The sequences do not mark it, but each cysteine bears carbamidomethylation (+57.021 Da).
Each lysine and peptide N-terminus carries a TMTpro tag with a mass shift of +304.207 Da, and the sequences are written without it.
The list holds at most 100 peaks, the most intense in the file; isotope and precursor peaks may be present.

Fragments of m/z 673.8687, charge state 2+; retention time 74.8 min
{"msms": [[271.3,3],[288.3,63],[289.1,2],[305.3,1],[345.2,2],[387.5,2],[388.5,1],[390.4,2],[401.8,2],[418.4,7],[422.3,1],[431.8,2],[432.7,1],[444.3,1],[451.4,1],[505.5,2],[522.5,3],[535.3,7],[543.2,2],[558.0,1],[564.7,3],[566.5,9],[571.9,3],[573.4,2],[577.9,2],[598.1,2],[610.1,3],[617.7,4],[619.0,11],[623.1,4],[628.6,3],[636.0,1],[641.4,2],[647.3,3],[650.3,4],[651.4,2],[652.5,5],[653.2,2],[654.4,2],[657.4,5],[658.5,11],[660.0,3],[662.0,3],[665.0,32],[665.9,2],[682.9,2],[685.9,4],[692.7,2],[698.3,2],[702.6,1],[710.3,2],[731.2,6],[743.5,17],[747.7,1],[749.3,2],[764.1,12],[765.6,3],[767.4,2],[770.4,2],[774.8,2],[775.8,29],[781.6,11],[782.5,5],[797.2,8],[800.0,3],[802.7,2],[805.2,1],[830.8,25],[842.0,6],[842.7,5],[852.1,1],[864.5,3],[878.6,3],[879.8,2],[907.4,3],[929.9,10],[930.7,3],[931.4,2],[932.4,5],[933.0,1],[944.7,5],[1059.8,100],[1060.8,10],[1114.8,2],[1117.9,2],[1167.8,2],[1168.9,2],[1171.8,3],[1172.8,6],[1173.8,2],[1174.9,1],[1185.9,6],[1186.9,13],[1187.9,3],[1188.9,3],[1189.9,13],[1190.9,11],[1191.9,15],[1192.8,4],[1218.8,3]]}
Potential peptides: {"ISFEYDLR": "very strong"}
PTMs: only the fixed ones | Chemical formula: C56[13C]7H96N12[15N]2O18 | Precursor error: +1.9 ppm | Matched intensity: 44% | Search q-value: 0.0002 | Protein match: Cell division control protein 45 homolog (CDC45, O75419) | Protein positions: 270-277 | Observed mass: 1345.723 Da
Matched peaks:
ion	m/z
y2-NH3+	271.3
y2+	288.3
b1+	418.4
b2+	505.5
y4+	566.5
b3+	652.5
precursor-H2O++	665.0
b4+	781.6
b4+ iso1	782.5
y6+	842.7
y7+	929.9
b5+	944.7
b6+	1059.8
b6+ iso1	1060.8
b7+	1172.8
b7+ iso1	1173.8

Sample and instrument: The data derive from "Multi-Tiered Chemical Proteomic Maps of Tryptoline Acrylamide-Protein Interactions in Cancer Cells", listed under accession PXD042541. This sample is of Homo sapiens origin. The study maps protein targets of stereochemically defined, alkyne-tagged tryptoline acrylamide electrophiles (stereoprobes) in human cancer cells. It combines protein-directed and cysteine-directed activity-based protein profiling of compound-treated cells. Each run appears to combine several compound treatments in one multiplexed sample. Recorded for this sample: strain: Ramos; material: cells. Proteins were proteolysed with trypsin. Frag. method: CID. Fragments were measured at unit resolution, so match them within 0.5 m/z.